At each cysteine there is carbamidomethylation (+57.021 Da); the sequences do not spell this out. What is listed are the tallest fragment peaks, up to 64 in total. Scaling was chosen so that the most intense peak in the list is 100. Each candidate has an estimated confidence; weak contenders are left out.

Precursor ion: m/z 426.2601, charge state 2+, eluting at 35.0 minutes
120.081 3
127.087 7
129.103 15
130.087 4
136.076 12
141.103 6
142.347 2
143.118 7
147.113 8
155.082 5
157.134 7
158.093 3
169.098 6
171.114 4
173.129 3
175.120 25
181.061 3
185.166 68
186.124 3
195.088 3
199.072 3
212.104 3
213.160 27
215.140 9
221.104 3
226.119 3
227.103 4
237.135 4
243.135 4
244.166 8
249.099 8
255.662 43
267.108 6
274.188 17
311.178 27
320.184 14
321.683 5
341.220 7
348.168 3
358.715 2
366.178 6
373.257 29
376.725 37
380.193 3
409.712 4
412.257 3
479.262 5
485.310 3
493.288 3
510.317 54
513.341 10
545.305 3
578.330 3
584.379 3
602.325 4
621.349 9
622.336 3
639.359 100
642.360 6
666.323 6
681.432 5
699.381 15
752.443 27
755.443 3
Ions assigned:
m/z 175.120: y1+
m/z 274.188: y2+
m/z 373.257: y3+
m/z 510.317: y4+
m/z 255.662: y4++
m/z 639.359: y5+
m/z 320.184: y5++
m/z 752.443: y6+
m/z 376.725: y6++
m/z 213.160: b2+
m/z 479.262: b4+
m/z 578.330: b5+
m/z 158.093: y1-NH3+
m/z 493.288: y4-NH3+
m/z 621.349: y5-H2O+
m/z 622.336: y5-NH3+
m/z 311.178: y5-H2O++
m/z 185.166: a2+
m/z 215.140: internal LE-CO
m/z 237.135: internal HV
m/z 243.135: internal LE
m/z 249.099: internal EH-H2O
m/z 267.108: internal EH
m/z 348.168: internal EHV-H2O
m/z 366.178: internal EHV
m/z 380.193: internal LEH
Sequence: VLEHVVR
Confidence in the match: very high
Modified residues: none; Share of listed intensity explained: 73%; Backbone bonds with an ion: 6 of 6; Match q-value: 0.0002

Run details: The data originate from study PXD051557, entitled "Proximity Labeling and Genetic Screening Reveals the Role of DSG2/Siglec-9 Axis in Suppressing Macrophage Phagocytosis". Organism(s): Homo sapiens. Sample details: strain: A375 melanoma cell line; material: cells; extract: streptavidin enrichment of biotinylated proteins. Proteins were subjected to digestion with trypsin. Setup: Q Exactive, HCD.